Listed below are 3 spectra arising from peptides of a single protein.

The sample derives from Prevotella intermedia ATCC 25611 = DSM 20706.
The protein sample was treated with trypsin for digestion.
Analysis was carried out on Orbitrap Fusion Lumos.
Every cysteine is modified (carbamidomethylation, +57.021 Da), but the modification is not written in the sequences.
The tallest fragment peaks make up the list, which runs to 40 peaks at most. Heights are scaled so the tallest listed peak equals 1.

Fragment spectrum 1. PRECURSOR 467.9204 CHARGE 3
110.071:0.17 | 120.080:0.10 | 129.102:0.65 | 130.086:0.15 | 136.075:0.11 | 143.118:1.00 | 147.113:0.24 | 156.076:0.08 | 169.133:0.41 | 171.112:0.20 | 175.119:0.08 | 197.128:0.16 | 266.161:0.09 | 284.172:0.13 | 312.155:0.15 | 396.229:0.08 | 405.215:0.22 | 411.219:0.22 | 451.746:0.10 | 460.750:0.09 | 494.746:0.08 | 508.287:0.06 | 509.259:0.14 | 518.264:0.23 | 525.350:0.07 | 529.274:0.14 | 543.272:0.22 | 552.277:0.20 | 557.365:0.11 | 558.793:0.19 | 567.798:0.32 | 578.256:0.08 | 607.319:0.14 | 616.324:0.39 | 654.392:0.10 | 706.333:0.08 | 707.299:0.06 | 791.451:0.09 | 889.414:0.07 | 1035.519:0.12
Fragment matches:
- y1 +K, 147.113
- y2 +H, 284.172
- y4 +KL, 525.350
- y5 +E, 654.392
- y6 +H, 791.451
- y6++, 396.229
- y7++ +E, 460.750
- y8 +D, 1035.519
- y8++, 518.264
- y9++ +V, 567.798
- y10++ +P, 616.324
- y10+++, 411.219
- b2 +GI, 171.112
- y1-H2O, 129.102
- y1-NH3, 130.086
- y2-H2O, 266.161
- y7-H2O++, 451.746
- y8-H2O++, 509.259
- y9-H2O++, 558.793
- y10-H2O++, 607.319
- a2, 143.118
- int PV-CO, 169.133
- int PV, 197.128
- int PVD, 312.155
- int HEKL, 508.287
- int PVDEH, 578.256
- int PVDEHE, 707.299
- immonium H, 110.071
Possible identities:
* GIPVDEHEKLHK	99%

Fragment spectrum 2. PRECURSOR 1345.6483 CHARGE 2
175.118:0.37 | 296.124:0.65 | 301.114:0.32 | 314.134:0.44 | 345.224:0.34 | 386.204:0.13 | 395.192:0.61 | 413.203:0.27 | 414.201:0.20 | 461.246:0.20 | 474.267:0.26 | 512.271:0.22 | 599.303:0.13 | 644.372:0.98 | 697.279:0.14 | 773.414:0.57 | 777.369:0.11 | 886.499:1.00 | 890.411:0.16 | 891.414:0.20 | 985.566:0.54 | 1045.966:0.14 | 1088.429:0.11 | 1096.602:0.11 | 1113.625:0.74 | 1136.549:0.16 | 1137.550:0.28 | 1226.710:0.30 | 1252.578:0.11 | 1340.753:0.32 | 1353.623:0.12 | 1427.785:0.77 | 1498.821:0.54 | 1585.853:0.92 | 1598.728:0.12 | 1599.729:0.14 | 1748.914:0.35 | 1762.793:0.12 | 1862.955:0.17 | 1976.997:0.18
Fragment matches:
- y1 +R, 175.118
- y3 +AV, 345.224
- y4 +E, 474.267
- y6 +GL, 644.372
- y7 +E, 773.414
- y8 +L, 886.499
- y9 +V, 985.566
- y10 +Q, 1113.625
- y11 +I, 1226.710
- y12 +N, 1340.753
- y13 +S, 1427.785
- y14 +A, 1498.821
- y15 +S, 1585.853
- y16 +Y, 1748.914
- y17 +N, 1862.955
- y18 +N, 1976.997
- b3 +ADN, 301.114
- b4 +L, 414.201
- y10-NH3, 1096.602
- b7-NH3, 697.279
- b10-NH3, 1088.429
- a4, 386.204
Possible identities:
* ADNLGNENNYSASNIQVLEGLEAVR	99%
Probable co-eluting peptide: DPTVVSPGSSYSSATDFVNWEATNR/2 at m/z 1344.11, with b3 314.134, b4 413.203, y4 461.246, b5 512.271, b6 599.303, y7 890.411, y9 1136.549

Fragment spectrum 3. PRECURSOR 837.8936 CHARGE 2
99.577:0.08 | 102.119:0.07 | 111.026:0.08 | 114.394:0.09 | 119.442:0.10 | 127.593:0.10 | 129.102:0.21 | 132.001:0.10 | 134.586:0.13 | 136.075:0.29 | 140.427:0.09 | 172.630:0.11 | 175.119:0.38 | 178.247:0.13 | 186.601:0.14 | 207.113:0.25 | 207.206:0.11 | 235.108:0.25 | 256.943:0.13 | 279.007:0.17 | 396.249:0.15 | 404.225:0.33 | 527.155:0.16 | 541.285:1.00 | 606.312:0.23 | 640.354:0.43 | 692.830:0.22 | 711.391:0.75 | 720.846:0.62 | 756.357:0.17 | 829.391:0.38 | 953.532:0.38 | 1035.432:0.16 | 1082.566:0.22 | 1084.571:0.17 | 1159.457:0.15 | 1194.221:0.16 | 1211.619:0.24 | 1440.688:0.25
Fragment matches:
- y1 +R, 175.119
- y3 +TQ, 404.225
- y4 +H, 541.285
- y5 +V, 640.354
- y6 +A, 711.391
- y8 +NK, 953.532
- y9 +E, 1082.566
- y10 +E, 1211.619
- y10++, 606.312
- y13 +GGD, 1440.688
- y13++, 720.846
- y14++ +A, 756.357
- b2 +YA, 235.108
- b10, 1035.432
- a2, 207.113
- parent-NH3++, 829.391
- immonium Y, 136.075
Possible identities:
* YAGGDEENKAVHTQR	99%

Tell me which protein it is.
DNA gyrase subunit B (gyrB, A0A1P8JI35).

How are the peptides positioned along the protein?
ADNLGNENNYSASNIQVLEGLEAVR (2-26), GIPVDEHEKLHK (82-93), YAGGDEENKAVHTQR (577-591).

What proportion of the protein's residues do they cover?
Sequence coverage is 8% (52 of 656 residues).